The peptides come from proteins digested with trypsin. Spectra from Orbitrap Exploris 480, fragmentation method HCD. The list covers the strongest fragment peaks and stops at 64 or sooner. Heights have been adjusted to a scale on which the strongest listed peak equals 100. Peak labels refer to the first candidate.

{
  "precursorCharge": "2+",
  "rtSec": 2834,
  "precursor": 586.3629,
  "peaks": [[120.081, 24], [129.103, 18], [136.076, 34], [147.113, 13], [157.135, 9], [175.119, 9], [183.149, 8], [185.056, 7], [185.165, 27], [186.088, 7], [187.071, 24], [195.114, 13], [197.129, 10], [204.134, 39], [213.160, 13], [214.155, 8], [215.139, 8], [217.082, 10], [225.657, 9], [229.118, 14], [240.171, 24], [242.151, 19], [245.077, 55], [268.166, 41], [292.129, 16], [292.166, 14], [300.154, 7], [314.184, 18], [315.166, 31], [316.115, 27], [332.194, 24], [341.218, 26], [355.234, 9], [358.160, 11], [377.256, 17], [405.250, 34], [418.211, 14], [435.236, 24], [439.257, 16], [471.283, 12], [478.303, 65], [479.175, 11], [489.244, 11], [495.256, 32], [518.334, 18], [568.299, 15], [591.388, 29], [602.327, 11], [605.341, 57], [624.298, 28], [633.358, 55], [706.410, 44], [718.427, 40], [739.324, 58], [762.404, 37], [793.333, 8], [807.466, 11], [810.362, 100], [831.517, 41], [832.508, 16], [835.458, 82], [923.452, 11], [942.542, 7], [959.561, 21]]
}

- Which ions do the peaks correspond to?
  y5	605.341
y7	831.517
internal GLP	268.166
y6	718.427
Y immonium	136.076
a2	185.165
b3	341.218
y3	435.236
y8	959.561
y3-NH3	418.211
b2	213.160
y1	175.119
internal LQL	355.234
y8-NH3	942.542

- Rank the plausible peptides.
  VLQLLGLPYR, confident

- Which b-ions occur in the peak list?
  b2 and b3.

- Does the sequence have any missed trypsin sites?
  No missed sites.

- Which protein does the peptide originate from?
  Serine--tRNA ligase (serS, P0A8L3, Escherichia coli), residues 315 to 324.